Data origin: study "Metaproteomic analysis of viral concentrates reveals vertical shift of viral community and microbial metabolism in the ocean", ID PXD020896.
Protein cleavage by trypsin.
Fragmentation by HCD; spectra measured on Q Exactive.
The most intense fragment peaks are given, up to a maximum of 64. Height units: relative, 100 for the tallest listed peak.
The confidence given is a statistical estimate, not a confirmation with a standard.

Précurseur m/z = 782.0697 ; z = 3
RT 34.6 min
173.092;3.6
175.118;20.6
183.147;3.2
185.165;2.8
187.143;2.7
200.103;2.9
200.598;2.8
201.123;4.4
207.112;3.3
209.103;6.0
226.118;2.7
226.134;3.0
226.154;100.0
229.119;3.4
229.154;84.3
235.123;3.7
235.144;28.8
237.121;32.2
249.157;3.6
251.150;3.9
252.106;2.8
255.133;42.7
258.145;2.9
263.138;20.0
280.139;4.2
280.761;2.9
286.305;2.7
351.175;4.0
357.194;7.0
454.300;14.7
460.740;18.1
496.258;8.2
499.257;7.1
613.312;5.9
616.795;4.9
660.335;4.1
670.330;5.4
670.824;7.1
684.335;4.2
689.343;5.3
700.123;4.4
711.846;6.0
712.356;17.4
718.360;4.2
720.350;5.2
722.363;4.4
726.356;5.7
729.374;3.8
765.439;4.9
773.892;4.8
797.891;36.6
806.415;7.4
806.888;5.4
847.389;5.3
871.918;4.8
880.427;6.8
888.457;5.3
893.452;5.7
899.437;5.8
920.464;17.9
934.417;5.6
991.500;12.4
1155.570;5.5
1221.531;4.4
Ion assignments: 229.15 is y2; 454.30 is y4; 263.14 is b2; 499.26 is b4; 613.31 is b5; 920.46 is b8; 460.74 is b8^2; 991.50 is b9; 496.26 is b9^2; 670.33 is b12^2; 806.89 is b15^2; 880.43 is b16^2; 711.85 is b13-18^2; 797.89 is b15-18^2; 871.92 is b16-17^2; 235.14 is a2; 173.09 is int. TA; 209.10 is int. AH; 226.15 is int. PK; 280.14 is int. AHA; 351.18 is int. VHN; 357.19 is int. MPK
Ranking: {"YVVHNVAHAYGQTATFMPKPL": "99%"}
PTMs: none
Formula: C109H162N28O28S
Monoisotopic mass: 2343.1834 Da
Error: +1.6 ppm
Share of listed intensity explained: 60%
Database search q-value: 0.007
Cleavage: one end was not made by the enzyme
Order not fixed by the main ion series: Y1-V2, V3-H4, V6-H8, Y10-Q12, T13-T15, P18-K19, P20-L21